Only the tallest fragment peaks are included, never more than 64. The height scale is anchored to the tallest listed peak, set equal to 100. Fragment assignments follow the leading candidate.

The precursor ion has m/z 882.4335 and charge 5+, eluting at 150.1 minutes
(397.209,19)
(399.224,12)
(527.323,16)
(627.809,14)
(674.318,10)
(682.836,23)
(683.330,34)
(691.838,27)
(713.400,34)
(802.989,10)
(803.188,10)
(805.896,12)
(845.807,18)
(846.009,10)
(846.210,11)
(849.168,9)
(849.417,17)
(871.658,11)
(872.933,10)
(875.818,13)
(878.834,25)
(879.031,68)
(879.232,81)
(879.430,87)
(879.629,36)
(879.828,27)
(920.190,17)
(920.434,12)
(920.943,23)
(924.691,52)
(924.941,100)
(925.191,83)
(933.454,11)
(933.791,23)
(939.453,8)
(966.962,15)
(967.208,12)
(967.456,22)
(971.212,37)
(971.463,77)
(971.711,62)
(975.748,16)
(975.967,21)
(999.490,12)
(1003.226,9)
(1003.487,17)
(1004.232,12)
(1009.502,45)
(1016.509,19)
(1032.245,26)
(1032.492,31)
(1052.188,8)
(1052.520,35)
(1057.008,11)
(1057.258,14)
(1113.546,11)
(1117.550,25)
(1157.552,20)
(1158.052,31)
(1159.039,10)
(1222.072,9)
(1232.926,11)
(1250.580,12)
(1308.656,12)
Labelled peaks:
  397.209 y(3)
  1016.509 y(8)
  1117.550 y(9)
  627.809 y(10)++
  691.838 y(11)++
  805.896 y(13)++
  399.224 b(4)
  527.323 b(5)
  713.400 b(6)
  933.454 b(24)+++
  1009.502 b(26)+++
  1052.188 b(27)+++
  999.490 y(8)-NH3
  682.836 y(11)-H2O++
  683.330 y(11)-NH3++
  878.834 p-H2O^5
  879.031 p-NH3^5
  674.318 int. PDFNTV
  879.232 p-NH3^5 isotope
  879.430 p-NH3^5 2nd isotope
  879.629 p-NH3^5 3rd isotope
  933.791 b(24)+++ isotope
Plausible peptides:
#1 ALVDKWPDFNTVVVRPREQEMGDDLDQHTNTYQIYSK	probable, 90%
Modified residues: none
Elemental formula: C194H295N53O63S
Calculated monoisotopic mass: 4407.1230 Da
Intensity explained: 40%
Cleavages seen: 9 of 36
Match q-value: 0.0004
Source protein: Glycine N-acyltransferase-like protein (Gm4952, Q5FW57)
Taxon: Mus musculus
Neutral mass: 4407.131 Da

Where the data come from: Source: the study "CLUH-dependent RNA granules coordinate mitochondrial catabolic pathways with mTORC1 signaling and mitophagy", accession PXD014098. organism=Mus musculus. The study asks how the mRNA-binding protein CLUH organises mitochondrial metabolism in liver cells in response to nutrients. Label-free proteomics compared primary hepatocytes from liver-specific Cluh knockout mice and wild-type littermates, under basal glucose-rich medium and after 2 h of HBSS starvation. Sample details: material: primary hepatocytes; genotype: liver-specific Cluh knockout. enzyme=trypsin. Fragmentation was carried out by HCD, with Q Exactive as the instrument.